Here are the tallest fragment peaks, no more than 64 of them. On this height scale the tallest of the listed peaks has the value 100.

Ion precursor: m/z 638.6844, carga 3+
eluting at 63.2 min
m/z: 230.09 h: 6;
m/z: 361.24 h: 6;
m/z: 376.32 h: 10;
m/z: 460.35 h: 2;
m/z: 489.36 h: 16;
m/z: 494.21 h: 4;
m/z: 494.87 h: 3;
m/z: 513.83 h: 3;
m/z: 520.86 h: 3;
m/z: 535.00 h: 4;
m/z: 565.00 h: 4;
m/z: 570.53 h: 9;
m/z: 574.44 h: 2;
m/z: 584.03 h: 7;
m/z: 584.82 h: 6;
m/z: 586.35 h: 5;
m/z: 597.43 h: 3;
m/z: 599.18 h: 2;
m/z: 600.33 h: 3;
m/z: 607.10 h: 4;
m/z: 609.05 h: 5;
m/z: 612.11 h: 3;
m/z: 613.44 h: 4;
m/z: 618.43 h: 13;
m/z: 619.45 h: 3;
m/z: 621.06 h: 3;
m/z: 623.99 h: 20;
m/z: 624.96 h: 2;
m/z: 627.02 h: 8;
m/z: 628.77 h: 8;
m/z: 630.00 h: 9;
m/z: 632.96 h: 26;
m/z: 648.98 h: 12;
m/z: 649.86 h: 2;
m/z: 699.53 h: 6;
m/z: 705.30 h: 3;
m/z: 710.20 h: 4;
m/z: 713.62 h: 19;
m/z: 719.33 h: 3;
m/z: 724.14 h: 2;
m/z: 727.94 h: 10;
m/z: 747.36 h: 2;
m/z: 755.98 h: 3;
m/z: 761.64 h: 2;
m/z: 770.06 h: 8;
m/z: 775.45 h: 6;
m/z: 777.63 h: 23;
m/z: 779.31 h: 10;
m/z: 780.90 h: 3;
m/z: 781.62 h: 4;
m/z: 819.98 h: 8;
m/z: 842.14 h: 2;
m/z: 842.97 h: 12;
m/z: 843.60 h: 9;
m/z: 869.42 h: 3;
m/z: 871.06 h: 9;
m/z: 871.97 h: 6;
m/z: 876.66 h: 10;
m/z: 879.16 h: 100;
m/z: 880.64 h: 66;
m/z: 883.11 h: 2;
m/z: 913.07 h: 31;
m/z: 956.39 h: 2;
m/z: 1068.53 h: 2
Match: none found
Measured neutral mass: 1913.031 Da

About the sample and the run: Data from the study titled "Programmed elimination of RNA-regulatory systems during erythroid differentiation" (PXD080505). Species listed for the study: Homo sapiens and Mus musculus. Experimental condition: material: sorted blood reticulocytes; method: TMT multiplexed, SPS-MS3 with FAIMS; fraction: BPRP fraction 06. Protein cleavage by trypsin. Fragmented using CID. Fragment tolerance: 0.5 m/z.